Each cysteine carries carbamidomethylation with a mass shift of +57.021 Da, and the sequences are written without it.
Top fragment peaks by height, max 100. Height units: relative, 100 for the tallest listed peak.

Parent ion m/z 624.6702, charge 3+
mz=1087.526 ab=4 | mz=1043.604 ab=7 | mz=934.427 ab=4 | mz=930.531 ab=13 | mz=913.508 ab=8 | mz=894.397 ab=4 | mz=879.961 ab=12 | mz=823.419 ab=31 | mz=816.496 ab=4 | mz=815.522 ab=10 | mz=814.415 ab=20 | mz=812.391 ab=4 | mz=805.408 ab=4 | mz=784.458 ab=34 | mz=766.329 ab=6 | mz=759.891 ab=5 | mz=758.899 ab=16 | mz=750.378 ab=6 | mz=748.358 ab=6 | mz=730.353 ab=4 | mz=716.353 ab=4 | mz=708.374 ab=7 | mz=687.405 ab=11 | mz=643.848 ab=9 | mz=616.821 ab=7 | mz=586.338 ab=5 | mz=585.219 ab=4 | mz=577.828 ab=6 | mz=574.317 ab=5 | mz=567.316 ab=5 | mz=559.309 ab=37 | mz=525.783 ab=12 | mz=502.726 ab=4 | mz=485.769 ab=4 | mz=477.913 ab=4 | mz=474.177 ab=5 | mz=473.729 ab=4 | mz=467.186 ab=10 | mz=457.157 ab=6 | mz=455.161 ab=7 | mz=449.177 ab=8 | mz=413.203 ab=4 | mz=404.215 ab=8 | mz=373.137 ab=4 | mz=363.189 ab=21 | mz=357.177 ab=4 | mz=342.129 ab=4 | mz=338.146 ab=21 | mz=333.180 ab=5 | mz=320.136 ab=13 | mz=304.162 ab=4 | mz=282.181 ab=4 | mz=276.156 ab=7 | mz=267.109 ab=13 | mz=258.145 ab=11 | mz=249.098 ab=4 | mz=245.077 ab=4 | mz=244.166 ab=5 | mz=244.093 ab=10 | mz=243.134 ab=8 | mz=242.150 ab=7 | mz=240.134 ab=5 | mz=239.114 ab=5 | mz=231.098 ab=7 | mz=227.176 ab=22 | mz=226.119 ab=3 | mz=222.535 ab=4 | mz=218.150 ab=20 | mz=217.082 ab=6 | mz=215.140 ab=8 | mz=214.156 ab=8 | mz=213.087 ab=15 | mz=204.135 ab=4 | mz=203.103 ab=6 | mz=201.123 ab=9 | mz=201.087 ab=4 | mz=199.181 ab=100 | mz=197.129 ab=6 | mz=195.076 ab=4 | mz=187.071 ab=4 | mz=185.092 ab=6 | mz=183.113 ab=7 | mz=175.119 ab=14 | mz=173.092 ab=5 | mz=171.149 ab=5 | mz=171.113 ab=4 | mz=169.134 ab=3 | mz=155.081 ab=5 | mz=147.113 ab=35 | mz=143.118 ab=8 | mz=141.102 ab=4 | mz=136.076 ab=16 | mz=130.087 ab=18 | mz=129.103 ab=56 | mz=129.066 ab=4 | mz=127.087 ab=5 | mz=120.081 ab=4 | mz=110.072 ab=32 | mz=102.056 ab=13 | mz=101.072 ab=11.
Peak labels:
147.11  y1
276.16  y2
363.19  y3
559.31  y5
687.41  y6
930.53  y8
1043.60  y9
586.34  y10²⁺
643.85  y11²⁺
708.37  y12²⁺
758.90  y13²⁺
823.42  y14²⁺
879.96  y15²⁺
227.18  b2
129.10  y1-H2O
130.09  y1-NH3
258.15  y2-H2O
173.09  y3-H2O²⁺
913.51  y8-NH3
577.83  y10-NH3²⁺
750.38  y13-NH3²⁺
814.42  y14-H2O²⁺
199.18  a2
357.18  int(DQI)
373.14  int(EDQ)
413.20  int(PVSE)
101.07  immonium Q
102.06  immonium E
Leading candidate: IIETEDQIDKKPVSEK
Estimated probability: 99%
Lower-ranked matches: none found
Mods: none
Elemental formula: C81H138N20O30
Calculated monoisotopic mass: 1870.9888 Da
Precursor mass error: -0.0 ppm
Explained intensity: 49%
Bond coverage: 13 of 15
Protein: Melanoma inhibitory activity protein 2 (MIA2, Q96PC5)
Protein positions: 432-447
Precursor neutral mass: 1870.989 Da

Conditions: The sample comes from Homo sapiens. Conditions of this sample: material: liver tissue; method: LC-MS/MS, Q Exactive HF. Protein cleavage by trypsin. Fragmentation method: HCD.